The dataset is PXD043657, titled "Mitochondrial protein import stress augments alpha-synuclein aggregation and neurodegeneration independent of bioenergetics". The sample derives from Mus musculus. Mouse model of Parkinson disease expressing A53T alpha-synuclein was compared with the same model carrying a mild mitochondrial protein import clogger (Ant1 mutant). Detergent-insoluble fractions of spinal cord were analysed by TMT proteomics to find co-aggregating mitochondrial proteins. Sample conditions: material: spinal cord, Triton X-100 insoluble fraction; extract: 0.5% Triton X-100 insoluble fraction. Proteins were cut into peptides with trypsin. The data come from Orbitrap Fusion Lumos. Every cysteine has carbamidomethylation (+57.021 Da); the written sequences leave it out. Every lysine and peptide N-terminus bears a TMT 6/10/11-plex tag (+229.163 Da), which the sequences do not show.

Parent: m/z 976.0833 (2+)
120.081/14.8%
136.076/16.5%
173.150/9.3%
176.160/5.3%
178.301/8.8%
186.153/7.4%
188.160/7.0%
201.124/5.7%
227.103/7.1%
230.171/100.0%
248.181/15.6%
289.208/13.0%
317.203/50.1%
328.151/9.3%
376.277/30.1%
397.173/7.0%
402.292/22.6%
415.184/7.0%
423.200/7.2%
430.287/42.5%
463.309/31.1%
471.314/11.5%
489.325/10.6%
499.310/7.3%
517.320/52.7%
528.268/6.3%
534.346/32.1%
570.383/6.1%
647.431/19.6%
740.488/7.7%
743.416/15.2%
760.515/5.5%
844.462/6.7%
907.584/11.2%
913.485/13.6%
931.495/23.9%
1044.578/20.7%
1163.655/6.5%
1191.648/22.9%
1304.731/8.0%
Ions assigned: y1+ +K = 376.277 | y2+ +S = 463.309 | y3+ +A = 534.346 | y4+ +I = 647.431 | y5+ +I = 760.515 | y6+ +F = 907.584 | b1+ +S = 317.203 | b2+ +L = 430.287 | b3+ +S = 517.320 | b5+ +PE = 743.416 | b6+ +T = 844.462 | b7+ +S = 931.495 | b8+ +L = 1044.578 | b9+ +F = 1191.648 | b10+ +I = 1304.731 | b3-H2O+ = 499.310 | b7-H2O+ = 913.485 | a1+ = 289.208 | a2+ = 402.292 | a3+ = 489.325 | a9+ = 1163.655 | internal LS = 201.124 | internal PE = 227.103 | internal PET = 328.151 | internal SPET = 415.184 | internal PETSL = 528.268 | imm F = 120.081 | tag ion = 230.171
Top hit: SLSPETSLFIIASK
Conf.: 99%
Formula: C84[13C]8H153N17[15N]2O26; Calculated mass: 1950.1443 Da; Intensity explained: 84%; Bonds covered: 12 of 13; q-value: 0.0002